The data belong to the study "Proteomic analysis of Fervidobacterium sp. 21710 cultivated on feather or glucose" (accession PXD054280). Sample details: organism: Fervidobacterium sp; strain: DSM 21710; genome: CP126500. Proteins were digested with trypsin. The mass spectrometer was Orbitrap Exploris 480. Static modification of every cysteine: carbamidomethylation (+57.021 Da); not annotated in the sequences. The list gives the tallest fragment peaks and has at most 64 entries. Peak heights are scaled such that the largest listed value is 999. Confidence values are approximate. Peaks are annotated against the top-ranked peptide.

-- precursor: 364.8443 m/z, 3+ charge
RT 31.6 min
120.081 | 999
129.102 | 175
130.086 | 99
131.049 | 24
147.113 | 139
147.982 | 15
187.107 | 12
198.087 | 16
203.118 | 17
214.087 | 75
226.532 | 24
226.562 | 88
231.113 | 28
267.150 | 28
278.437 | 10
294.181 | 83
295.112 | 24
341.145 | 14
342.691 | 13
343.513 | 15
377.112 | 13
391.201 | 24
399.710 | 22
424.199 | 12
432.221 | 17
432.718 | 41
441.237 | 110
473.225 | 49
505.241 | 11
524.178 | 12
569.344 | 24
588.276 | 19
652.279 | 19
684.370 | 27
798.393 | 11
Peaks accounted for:
120.081: Imm-F
129.102: y1-H2O
130.086: y1-NH3
147.113: y1
231.113: b2-CH4SO
294.181: y2
295.112: b2
342.691: y5++
343.513: precursor-CH4SO+++
377.112: internal-M[Oxidation]ND
391.201: y6-NH3++
399.710: y6++
473.225: y7++
505.241: internal-NDKF
524.178: b4
569.344: y4
588.276: b5-CH4SO
652.279: b5
684.370: y5
Match: FM[Oxidation]NDKFFK
Chance of being right: 99%
Modified residues: oxidation on M2
Monoisotopic mass: 1091.5110 Da
Cleavages seen: 7 of 7
Observed mass: 1091.511 Da
Residues whose order the peaks leave open: none